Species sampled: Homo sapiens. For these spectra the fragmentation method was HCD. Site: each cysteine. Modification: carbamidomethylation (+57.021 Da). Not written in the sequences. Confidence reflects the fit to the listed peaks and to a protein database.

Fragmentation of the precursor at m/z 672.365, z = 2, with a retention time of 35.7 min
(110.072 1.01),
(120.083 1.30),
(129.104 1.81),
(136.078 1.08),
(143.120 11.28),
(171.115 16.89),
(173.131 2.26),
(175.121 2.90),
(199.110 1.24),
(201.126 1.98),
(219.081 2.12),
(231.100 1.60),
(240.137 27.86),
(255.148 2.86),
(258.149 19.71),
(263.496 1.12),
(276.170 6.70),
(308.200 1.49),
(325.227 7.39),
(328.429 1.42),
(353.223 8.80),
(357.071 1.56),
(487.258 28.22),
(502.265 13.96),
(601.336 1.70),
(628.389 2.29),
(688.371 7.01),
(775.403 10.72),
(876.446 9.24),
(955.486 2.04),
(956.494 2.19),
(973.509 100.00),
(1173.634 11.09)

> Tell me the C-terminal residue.
Arginine, written R.

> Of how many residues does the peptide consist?
Number of residues: 13.

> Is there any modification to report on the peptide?
No reportable modification.

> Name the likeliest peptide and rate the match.
AVSLPTSSVPETR - 0.90

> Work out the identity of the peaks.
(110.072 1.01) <?>,
(120.083 1.30) <?>,
(129.104 1.81) <?>,
(136.078 1.08) <?>,
(143.120 11.28) <a2>,
(171.115 16.89) <b2>,
(173.131 2.26) <internal SL-CO>,
(175.121 2.90) <y1>,
(199.110 1.24) <internal PT>,
(201.126 1.98) <internal SL>,
(219.081 2.12) <?>,
(231.100 1.60) <internal ET>,
(240.137 27.86) <b3-H2O>,
(255.148 2.86) <?>,
(258.149 19.71) <b3>,
(263.496 1.12) <?>,
(276.170 6.70) <y2>,
(308.200 1.49) <?>,
(325.227 7.39) <?>,
(328.429 1.42) <?>,
(353.223 8.80) <b4-H2O>,
(357.071 1.56) <?>,
(487.258 28.22) <y9++>,
(502.265 13.96) <y4>,
(601.336 1.70) <y5>,
(628.389 2.29) <?>,
(688.371 7.01) <y6>,
(775.403 10.72) <y7>,
(876.446 9.24) <y8>,
(955.486 2.04) <y9-H2O>,
(956.494 2.19) <y9-NH3>,
(973.509 100.00) <y9>,
(1173.634 11.09) <y11>

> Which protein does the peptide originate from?
Mitotic-spindle organizing protein 2A (MZT2A, Q6P582), residues 94 to 106 (other genes whose proteins hold it: 1).

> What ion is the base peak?
m/z 973.509 corresponds to y9, i.e. the last 9 residues (PTSSVPETR), charge 1+.

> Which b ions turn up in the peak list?
b2 and b3.